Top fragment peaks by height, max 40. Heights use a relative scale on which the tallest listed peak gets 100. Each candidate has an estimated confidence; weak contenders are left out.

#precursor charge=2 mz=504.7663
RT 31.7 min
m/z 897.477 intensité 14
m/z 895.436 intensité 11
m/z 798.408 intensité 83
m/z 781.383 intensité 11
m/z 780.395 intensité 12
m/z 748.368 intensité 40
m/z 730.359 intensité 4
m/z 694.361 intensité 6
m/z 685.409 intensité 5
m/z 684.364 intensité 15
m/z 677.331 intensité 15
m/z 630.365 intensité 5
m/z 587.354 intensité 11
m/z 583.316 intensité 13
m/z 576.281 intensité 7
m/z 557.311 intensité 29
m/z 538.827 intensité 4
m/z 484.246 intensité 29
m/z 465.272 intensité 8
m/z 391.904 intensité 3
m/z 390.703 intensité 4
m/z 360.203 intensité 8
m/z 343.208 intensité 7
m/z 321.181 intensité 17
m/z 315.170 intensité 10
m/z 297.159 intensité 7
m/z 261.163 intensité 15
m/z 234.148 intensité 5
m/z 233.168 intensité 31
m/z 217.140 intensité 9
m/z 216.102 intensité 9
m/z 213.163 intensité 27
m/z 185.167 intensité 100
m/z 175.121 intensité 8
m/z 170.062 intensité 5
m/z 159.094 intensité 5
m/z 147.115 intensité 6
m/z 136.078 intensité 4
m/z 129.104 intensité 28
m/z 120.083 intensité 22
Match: IFATTDANR [99%]
PTMs: none | Molecular formula: C43H69N13O15 | Theoretical neutral mass: 1007.5036 Da | Precursor error: +14.3 ppm | Explained intensity: 25% | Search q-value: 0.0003
Ion assignments:
y1 175.121
y3 360.203
y5 576.281
y6 677.331
y7 748.368
y8 895.436
b2 261.163
y7-18 730.359
a2 233.168
imm F 120.083

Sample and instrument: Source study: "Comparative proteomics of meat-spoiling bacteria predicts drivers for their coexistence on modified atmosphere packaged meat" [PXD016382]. Conditions of this sample: material: bacterial cells; medium: meat simulation medium; time: exponential growth phase. The digesting enzyme was trypsin. Fragmentation by HCD; spectra measured on Q Exactive HF-X.